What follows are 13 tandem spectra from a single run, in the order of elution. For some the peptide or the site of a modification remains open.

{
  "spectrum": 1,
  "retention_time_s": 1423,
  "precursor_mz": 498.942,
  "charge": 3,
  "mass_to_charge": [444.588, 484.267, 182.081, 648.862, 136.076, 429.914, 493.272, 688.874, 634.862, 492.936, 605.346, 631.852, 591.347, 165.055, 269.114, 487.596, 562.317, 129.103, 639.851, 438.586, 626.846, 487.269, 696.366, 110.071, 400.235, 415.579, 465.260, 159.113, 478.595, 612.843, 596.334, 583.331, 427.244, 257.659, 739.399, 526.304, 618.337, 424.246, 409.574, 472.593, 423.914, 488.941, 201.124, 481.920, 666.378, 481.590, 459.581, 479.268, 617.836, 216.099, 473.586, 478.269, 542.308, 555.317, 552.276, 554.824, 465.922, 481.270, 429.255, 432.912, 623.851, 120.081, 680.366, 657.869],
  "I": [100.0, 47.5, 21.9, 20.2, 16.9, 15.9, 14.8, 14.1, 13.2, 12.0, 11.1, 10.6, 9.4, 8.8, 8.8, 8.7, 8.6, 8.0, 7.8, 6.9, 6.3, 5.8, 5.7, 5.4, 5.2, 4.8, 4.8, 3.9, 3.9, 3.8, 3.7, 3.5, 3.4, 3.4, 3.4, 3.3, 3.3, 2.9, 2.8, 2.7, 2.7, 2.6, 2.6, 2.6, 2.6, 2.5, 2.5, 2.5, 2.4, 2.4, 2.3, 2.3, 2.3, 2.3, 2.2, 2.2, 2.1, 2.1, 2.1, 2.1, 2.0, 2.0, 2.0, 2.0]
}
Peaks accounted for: 182.081 is y1; 269.114 is y2; 696.366 is y6; 562.317 is y10^2; 465.260 is y12^3; 216.099 is b2; 542.308 is b5; 400.235 is b7^2; 631.852 is y11-NH3^2; 688.874 is y12-NH3^2; 526.304 is b9-NH3^2; 554.824 is b10-NH3^2; 605.346 is b11-NH3^2; 648.862 is b12-NH3^2; 492.936 is precursor-H2O^3; 493.272 is precursor-NH3^3; 136.076 is immonium Y
Assignment: TNRGITRIRGTSY - 0.90

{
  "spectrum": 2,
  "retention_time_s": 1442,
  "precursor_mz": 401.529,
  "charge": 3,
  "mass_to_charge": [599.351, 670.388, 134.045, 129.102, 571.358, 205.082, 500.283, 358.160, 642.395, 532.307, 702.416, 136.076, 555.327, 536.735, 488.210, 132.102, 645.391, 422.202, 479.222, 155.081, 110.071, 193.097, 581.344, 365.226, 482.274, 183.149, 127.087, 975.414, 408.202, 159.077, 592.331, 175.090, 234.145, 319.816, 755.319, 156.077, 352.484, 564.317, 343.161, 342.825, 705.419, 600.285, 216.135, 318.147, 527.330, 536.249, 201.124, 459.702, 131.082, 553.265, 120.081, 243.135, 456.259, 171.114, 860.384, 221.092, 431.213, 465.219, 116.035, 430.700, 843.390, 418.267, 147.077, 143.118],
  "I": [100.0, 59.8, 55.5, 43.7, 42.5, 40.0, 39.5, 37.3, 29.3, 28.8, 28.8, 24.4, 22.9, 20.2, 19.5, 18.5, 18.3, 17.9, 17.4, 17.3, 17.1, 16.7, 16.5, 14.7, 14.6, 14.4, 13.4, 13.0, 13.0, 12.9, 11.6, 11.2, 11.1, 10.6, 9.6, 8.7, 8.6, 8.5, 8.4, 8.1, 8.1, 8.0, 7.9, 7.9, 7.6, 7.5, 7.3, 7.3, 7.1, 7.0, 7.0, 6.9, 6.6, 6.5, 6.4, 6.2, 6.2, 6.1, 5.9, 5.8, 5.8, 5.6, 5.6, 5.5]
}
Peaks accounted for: 132.102 is y1; 553.265 is y9^2; 155.081 is b2; 318.147 is b3; 843.390 is b7; 422.202 is b7^2; 479.222 is b8^2; 536.249 is b9^2; 343.161 is y3-NH3; 127.087 is a2; 110.071 is immonium H; 136.076 is immonium Y
Assignment: PGYMTRHNNL - 0.90

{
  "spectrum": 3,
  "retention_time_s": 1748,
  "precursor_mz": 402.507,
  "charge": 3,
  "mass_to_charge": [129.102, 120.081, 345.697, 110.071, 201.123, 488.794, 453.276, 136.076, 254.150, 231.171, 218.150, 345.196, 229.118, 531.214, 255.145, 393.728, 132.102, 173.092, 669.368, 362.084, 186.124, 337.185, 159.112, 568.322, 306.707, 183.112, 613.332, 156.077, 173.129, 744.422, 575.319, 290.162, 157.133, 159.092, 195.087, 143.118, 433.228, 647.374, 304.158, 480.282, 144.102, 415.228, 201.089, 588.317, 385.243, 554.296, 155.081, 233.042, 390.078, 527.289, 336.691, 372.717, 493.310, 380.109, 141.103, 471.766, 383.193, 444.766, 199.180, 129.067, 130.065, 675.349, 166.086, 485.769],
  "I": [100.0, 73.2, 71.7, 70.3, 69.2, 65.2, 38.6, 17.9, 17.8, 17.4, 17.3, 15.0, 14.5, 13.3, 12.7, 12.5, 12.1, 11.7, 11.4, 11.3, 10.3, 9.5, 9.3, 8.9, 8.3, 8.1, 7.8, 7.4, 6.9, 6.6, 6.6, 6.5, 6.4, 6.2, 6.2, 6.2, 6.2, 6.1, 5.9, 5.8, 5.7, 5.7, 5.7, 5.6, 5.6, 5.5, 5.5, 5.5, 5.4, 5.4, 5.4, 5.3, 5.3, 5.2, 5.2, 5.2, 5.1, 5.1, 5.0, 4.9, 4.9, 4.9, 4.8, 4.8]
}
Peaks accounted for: no assignments
Assignment: no peptide assigned

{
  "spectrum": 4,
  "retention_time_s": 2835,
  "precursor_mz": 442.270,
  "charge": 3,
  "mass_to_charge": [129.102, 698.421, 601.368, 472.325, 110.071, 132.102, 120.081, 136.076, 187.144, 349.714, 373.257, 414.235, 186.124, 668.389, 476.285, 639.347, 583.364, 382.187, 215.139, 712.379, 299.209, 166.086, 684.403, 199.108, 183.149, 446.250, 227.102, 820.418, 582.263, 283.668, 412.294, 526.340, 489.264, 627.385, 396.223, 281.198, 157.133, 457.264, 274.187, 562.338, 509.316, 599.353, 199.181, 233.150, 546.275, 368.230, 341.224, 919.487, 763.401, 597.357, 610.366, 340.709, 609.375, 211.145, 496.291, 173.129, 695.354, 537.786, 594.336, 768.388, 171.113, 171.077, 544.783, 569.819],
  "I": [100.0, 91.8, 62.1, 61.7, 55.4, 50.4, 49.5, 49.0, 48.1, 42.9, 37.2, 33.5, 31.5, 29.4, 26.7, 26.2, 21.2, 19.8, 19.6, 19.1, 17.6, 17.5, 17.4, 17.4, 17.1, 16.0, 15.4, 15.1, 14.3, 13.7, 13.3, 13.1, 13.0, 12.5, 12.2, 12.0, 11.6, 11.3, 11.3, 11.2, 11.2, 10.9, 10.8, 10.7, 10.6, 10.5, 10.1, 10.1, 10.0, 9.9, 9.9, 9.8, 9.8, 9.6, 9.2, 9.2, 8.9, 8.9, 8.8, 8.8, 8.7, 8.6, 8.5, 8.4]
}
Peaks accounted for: 274.187 is y2; 373.257 is y3; 472.325 is y4; 601.368 is y5; 698.421 is y6; 349.714 is y6^2; 457.264 is y8^2; 186.124 is b2; 299.209 is b3; 412.294 is b4; 526.340 is b5; 627.385 is b6; 583.364 is y5-H2O; 340.709 is y6-H2O^2; 281.198 is b3-H2O; 509.316 is b5-NH3; 609.375 is b6-H2O
Assignment: GKIINTPEVVRV - 0.99

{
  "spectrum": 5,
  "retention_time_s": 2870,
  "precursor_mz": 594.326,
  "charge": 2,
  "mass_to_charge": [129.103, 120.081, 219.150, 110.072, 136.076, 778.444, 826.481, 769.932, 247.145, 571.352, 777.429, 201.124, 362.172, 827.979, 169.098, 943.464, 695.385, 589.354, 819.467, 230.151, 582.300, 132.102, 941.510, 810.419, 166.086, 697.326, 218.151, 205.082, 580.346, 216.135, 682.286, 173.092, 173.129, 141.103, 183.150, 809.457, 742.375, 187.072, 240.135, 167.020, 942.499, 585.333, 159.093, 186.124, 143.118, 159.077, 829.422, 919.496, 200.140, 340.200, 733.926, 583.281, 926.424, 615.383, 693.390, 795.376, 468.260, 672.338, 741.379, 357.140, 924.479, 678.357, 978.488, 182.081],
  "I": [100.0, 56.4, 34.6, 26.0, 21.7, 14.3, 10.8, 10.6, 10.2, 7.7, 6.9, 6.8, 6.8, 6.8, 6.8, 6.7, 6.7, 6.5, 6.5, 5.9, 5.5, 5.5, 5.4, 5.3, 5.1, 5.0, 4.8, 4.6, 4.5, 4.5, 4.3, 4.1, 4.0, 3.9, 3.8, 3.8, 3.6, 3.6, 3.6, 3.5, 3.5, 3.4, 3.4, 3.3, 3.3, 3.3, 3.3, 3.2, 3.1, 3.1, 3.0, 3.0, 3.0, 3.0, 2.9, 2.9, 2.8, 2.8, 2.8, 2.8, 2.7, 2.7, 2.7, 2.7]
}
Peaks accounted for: 132.102 is y1; 615.383 is y5; 826.481 is y7; 941.510 is y8; 247.145 is b2; 362.172 is b3; 829.422 is b7; 943.464 is b8; 809.457 is y7-NH3; 924.479 is y8-NH3; 219.150 is a2; 340.200 is int. PNK; 468.260 is int. PNKQ; 582.300 is int. PNKQN; 695.385 is int. PNKQNL; 120.081 is immonium F
Assignment: FVDPNKQNLI - 0.90

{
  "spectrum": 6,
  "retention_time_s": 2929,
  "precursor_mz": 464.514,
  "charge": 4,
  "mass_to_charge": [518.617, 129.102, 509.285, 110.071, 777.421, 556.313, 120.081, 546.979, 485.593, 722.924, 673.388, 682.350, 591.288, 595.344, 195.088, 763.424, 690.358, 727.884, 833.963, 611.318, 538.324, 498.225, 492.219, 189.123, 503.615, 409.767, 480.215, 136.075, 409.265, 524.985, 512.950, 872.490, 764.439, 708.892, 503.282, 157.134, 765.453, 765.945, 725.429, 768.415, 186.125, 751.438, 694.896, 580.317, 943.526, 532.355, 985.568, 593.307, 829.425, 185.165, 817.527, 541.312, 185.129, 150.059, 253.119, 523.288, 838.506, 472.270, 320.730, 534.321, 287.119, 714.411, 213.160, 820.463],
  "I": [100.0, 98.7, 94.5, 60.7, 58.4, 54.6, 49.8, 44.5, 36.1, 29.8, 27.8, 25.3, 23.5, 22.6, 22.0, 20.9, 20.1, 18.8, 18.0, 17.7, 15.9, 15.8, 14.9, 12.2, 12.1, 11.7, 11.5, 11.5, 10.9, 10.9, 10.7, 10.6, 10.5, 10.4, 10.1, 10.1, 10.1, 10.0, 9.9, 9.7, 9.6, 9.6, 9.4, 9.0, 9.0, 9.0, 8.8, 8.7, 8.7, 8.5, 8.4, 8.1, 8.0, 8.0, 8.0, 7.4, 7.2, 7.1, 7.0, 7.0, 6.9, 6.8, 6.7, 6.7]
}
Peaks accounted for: 189.123 is y2; 595.344 is y6; 195.088 is b2; 498.225 is b5; 611.318 is b6; 682.350 is b7; 829.425 is b8; 727.884 is b13^2; 485.593 is b13^3; 777.421 is b14^2; 518.617 is b14^3; 833.963 is b15^2; 556.313 is b15^3; 480.215 is b5-H2O; 593.307 is b6-H2O; 690.358 is b12-H2O^2; 768.415 is b14-H2O^2; 157.134 is int. LA-CO; 185.129 is int. LA; 185.165 is int. VI-CO; 213.160 is int. VI; 110.071 is immonium H; 120.081 is immonium F
Assignment: HGTTTLAFKFRHGVIVA - 0.98

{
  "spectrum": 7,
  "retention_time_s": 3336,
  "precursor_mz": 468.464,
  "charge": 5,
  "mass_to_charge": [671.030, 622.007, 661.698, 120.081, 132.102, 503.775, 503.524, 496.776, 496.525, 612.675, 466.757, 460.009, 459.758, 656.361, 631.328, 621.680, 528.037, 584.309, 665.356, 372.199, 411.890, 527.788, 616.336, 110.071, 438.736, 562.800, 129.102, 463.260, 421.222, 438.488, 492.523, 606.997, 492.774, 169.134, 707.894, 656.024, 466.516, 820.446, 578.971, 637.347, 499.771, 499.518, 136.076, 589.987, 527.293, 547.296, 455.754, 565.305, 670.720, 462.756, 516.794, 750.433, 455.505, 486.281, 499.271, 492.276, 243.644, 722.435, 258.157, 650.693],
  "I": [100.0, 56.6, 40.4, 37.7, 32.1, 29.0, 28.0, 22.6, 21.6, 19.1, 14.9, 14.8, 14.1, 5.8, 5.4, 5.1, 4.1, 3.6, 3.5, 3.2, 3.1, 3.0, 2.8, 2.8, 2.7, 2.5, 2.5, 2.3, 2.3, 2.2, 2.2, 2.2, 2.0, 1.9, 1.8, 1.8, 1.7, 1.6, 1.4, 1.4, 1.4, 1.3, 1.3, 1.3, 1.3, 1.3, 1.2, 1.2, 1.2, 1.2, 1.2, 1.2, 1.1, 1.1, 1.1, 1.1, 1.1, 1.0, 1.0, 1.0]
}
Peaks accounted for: 132.102 is y1; 258.157 is b2; 372.199 is b3; 562.800 is b10^2; 631.328 is b11^2; 421.222 is b11^3; 565.305 is b14^3; 584.309 is b15^3; 622.007 is b16^3; 671.030 is b17^3; 110.071 is immonium H; 120.081 is immonium F; 136.076 is immonium Y
Assignment: TRNPQTARQAHLYRGIFPVL - 0.95

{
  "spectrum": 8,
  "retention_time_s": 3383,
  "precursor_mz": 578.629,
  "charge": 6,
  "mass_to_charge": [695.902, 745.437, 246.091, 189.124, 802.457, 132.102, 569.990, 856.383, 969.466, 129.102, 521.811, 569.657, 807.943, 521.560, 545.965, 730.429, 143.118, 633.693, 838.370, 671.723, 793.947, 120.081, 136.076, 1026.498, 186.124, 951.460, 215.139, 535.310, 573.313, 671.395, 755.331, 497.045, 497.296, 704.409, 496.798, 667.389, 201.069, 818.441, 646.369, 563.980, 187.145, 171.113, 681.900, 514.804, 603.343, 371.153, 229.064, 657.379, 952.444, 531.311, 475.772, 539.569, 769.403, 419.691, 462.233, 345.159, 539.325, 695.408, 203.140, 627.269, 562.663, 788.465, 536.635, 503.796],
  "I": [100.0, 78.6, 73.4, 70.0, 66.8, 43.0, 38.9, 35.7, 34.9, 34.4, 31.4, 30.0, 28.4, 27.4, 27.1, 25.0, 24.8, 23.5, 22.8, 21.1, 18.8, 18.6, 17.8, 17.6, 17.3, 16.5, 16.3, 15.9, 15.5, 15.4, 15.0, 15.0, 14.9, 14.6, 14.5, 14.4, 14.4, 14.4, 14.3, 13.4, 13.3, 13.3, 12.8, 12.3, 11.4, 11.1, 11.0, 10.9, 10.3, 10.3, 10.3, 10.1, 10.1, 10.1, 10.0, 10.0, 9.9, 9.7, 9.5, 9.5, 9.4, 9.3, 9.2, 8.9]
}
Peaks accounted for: no assignments
Assignment: not identified

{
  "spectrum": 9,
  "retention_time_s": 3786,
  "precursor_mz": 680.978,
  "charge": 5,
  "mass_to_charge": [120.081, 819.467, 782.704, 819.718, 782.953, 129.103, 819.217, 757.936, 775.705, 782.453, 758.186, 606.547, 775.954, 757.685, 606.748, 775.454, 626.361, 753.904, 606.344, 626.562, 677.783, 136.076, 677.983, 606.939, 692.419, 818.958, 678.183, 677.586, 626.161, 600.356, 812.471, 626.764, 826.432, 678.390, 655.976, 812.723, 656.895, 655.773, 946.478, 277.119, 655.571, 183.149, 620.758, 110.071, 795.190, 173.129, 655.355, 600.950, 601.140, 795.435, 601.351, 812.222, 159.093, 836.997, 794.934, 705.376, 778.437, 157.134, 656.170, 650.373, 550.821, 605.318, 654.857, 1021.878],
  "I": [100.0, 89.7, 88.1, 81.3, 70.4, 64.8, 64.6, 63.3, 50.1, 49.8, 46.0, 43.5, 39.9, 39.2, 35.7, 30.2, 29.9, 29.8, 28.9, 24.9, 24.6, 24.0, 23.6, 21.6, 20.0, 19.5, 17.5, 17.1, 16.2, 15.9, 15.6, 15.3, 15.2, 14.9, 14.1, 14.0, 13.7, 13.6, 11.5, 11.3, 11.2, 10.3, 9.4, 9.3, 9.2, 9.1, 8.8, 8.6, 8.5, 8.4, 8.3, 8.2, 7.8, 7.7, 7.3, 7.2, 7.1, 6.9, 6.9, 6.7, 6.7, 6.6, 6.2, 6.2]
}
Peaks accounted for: no assignments
Assignment: not identified

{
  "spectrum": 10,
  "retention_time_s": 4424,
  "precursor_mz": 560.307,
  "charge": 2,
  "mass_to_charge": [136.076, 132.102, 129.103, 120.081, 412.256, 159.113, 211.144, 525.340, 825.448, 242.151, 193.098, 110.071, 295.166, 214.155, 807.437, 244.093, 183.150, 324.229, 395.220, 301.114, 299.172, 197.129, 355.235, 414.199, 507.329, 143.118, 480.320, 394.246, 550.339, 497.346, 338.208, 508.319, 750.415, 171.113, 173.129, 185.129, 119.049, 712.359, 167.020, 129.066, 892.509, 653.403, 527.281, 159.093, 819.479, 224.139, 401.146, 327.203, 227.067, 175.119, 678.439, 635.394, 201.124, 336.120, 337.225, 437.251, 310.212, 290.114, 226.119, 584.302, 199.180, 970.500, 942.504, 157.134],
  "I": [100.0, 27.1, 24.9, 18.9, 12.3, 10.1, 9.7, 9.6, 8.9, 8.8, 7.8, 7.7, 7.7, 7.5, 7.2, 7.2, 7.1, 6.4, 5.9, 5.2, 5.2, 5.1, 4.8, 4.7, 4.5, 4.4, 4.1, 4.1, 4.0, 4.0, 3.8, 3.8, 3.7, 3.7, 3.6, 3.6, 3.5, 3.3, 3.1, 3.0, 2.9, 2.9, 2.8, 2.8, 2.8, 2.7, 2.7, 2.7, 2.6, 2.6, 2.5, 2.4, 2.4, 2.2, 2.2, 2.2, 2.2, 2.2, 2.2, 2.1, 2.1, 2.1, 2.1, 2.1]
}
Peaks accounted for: 132.102 is y1; 295.166 is y2; 242.151 is b2; 355.235 is b3; 412.256 is b4; 525.340 is b5; 653.403 is b6; 825.448 is b8; 224.139 is b2-H2O; 337.225 is b3-H2O; 338.208 is b3-NH3; 394.246 is b4-H2O; 507.329 is b5-H2O; 508.319 is b5-NH3; 635.394 is b6-H2O; 750.415 is b7-H2O; 807.437 is b8-H2O; 970.500 is b9-H2O; 214.155 is a2; 497.346 is a5; 143.118 is int. IG-CO; 171.113 is int. IG; 244.093 is int. QD; 299.172 is int. GIQ; 301.114 is int. QDG; 336.120 is int. DGY; 414.199 is int. GIQD; 136.076 is immonium Y
Assignment: QLIGIQDGYL - 0.99

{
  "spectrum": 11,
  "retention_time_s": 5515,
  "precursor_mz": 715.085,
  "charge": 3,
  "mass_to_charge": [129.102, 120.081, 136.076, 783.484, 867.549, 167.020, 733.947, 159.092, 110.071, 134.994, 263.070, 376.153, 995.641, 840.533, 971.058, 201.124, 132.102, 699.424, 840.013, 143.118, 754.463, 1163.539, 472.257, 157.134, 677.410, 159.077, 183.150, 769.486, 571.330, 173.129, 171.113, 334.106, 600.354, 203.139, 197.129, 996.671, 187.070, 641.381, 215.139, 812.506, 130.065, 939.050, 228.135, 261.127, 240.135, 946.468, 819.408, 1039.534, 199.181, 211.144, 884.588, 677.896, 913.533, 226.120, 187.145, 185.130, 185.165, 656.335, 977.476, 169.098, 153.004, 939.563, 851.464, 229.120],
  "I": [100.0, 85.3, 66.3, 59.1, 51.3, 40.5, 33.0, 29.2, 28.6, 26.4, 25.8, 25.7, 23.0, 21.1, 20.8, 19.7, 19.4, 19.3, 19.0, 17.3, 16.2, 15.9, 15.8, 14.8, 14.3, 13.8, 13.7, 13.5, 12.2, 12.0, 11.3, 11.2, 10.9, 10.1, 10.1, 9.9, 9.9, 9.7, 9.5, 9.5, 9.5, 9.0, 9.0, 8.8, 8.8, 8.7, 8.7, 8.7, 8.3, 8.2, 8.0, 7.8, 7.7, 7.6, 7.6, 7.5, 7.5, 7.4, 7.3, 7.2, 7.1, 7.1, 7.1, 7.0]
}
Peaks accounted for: 132.102 is y1; 203.139 is y2; 641.381 is b6; 754.463 is b7; 867.549 is b8; 995.641 is b9; 677.410 is b13^2; 733.947 is b14^2; 783.484 is b15^2; 840.013 is b16^2; 913.533 is b17^2; 971.058 is b18^2; 185.130 is y2-H2O; 334.106 is int. M(+15.99)DA; 376.153 is int. IM(+15.99)D; 472.257 is int. PGGFL; 571.330 is int. PGGFLV; 120.081 is immonium F
Assignment: LRNLGSLLKPGGFLVIM(+15.99)DAL - 0.90

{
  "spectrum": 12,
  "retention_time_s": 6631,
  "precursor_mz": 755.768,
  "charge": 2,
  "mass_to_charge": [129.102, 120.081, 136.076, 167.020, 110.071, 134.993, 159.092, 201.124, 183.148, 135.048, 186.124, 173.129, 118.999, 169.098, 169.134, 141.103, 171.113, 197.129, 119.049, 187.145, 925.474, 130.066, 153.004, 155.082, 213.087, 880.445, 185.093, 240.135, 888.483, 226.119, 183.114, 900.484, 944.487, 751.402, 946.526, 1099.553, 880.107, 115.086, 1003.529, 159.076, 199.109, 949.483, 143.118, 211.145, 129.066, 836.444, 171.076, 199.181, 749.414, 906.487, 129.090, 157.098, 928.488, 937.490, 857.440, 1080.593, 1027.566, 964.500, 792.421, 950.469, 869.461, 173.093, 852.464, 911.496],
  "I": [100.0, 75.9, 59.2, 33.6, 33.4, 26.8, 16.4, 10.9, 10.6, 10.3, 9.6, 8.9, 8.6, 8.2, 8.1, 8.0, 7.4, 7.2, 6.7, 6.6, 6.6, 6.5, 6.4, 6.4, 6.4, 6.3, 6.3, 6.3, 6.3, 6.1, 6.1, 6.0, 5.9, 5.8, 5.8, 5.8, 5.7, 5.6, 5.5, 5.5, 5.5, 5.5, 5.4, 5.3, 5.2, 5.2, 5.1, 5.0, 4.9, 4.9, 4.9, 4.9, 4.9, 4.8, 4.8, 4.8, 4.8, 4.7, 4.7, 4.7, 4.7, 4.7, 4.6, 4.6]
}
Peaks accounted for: no assignments
Assignment: none found

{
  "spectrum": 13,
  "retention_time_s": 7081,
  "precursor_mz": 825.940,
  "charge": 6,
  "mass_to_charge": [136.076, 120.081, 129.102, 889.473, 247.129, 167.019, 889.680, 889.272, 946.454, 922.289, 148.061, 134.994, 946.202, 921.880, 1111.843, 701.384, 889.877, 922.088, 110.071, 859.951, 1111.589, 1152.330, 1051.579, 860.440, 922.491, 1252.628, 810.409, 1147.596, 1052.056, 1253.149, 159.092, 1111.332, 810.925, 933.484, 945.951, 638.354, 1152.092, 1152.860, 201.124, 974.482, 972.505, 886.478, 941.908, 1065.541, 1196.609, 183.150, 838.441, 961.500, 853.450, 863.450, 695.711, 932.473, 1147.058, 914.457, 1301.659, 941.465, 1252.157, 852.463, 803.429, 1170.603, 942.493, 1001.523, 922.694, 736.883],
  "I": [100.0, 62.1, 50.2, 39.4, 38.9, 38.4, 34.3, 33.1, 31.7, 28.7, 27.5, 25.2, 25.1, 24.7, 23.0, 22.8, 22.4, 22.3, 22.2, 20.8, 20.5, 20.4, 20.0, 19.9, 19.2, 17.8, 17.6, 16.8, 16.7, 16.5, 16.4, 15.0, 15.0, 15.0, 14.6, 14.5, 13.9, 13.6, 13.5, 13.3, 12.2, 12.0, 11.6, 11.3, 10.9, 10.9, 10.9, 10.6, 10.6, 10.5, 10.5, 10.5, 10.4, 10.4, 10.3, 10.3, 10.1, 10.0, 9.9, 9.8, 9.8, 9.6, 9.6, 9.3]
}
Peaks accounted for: no assignments
Assignment: no peptide assigned

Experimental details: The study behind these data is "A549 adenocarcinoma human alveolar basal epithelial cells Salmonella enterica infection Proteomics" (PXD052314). The study covers Escherichia coli and Homo sapiens. Recorded for this sample: strain: A549; material: cells. Keep in mind that nobody digested this sample with a protease before measuring it. Note that the data were acquired on Orbitrap Exploris 480 with HCD fragmentation.